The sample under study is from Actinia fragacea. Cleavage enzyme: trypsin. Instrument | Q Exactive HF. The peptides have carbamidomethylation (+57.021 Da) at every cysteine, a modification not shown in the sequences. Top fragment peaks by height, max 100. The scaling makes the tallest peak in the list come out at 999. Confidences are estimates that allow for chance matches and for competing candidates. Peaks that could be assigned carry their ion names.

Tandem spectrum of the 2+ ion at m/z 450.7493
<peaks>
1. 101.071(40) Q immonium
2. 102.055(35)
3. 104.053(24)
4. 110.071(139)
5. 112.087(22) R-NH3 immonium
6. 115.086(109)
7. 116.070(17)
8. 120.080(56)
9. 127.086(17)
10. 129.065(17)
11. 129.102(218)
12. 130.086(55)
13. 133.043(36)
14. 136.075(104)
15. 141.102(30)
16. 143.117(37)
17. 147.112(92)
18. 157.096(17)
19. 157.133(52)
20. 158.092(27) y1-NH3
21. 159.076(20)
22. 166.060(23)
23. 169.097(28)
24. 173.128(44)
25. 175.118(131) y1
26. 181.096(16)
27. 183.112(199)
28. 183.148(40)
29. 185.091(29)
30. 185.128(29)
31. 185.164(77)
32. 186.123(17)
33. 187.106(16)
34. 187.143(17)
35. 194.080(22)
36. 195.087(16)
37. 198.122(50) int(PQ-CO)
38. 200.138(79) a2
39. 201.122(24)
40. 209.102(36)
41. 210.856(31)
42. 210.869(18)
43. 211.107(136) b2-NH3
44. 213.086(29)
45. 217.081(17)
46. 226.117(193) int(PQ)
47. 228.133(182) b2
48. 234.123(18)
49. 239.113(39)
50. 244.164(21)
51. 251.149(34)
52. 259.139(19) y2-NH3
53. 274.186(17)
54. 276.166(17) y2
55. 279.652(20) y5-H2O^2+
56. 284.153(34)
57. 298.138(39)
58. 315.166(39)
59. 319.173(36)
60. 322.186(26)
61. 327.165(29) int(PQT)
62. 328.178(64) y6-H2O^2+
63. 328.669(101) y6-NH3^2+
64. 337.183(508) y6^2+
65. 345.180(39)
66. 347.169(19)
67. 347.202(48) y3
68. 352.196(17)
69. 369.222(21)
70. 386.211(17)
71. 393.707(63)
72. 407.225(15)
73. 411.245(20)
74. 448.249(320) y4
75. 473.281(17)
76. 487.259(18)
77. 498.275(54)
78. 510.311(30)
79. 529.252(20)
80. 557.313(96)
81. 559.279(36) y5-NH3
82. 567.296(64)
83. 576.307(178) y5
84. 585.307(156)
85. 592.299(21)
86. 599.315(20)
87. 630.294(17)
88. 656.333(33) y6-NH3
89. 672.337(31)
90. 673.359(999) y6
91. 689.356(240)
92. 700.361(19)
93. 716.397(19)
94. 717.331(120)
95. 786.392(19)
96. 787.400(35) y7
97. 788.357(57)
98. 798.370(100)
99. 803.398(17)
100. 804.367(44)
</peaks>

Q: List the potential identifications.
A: LNPQTATR (99%)

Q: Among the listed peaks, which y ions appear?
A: y1, y2, y3, y4, y5, y6 and y7.

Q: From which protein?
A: Enhancer of mRNA-decapping protein 4-like isoform X1 (LOC116289775, A0A6P8H813, Actinia tenebrosa), residues 176 to 183.

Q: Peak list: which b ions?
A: b2.